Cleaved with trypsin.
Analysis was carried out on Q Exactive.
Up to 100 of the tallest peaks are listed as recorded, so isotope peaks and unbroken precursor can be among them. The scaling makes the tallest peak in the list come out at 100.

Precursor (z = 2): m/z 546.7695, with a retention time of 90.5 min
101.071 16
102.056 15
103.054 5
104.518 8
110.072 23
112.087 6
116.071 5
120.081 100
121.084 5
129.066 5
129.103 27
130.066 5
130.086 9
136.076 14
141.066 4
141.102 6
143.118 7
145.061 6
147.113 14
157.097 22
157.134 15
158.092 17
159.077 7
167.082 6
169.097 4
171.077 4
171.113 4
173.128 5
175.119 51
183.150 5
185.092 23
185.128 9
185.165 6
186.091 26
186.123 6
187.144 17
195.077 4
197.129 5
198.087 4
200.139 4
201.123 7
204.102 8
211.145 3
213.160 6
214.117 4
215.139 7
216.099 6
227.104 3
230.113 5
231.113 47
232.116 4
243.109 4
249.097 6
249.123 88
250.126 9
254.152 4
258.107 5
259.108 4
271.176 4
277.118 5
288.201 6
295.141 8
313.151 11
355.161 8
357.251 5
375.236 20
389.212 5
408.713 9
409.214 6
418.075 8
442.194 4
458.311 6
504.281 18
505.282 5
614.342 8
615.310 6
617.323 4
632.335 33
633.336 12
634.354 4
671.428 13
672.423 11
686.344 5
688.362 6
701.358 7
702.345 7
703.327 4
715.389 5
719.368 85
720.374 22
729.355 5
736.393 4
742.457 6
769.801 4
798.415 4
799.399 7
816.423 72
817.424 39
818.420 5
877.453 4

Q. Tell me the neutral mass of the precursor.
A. Evaluating 2 × (m/z − 1.00728) gives 1091.524 Da.

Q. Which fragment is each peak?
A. 101.071 -> imm. Q, 102.056 -> a1, 112.087 -> imm. R-NH3, 120.081 -> imm. F, 121.084 -> imm. F M+1, 157.097 -> int(PS-CO), 158.092 -> y1-NH3, 167.082 -> int(PS-H2O), 173.128 -> int(SL-CO), 175.119 -> y1, 185.092 -> int(PS), 198.087 -> int(SQ-H2O), 201.123 -> int(SL), 216.099 -> int(SQ), 230.113 -> int(QE-CO), 249.123 -> a2, 250.126 -> a2 M+1, 258.107 -> int(QE), 271.176 -> y2-NH3, 277.118 -> b2, 288.201 -> y2, 295.141 -> int(PSQ-H2O), 313.151 -> int(PSQ), 375.236 -> y3, 408.713 -> y7++, 409.214 -> y7++ M+1, 442.194 -> int(PSQE), 504.281 -> y4, 505.282 -> y4 M+1, 615.310 -> y5-NH3, 632.335 -> y5, 633.336 -> y5 M+1, 701.358 -> y6-H2O, 702.345 -> y6-NH3, 719.368 -> y6, 720.374 -> y6 M+1, 798.415 -> y7-H2O, 799.399 -> y7-NH3, 816.423 -> y7, 817.424 -> y7 M+1, 818.420 -> y7 M+2

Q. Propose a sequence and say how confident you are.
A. EFPSQESLR
Estimated probability: 99%

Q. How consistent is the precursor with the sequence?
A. The expected m/z is 546.7696, making the error -0.3 ppm.

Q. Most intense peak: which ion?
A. The peak at m/z 120.081 is the ion imm. F, which here means the immonium ion of phenylalanine.

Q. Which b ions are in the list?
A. b2.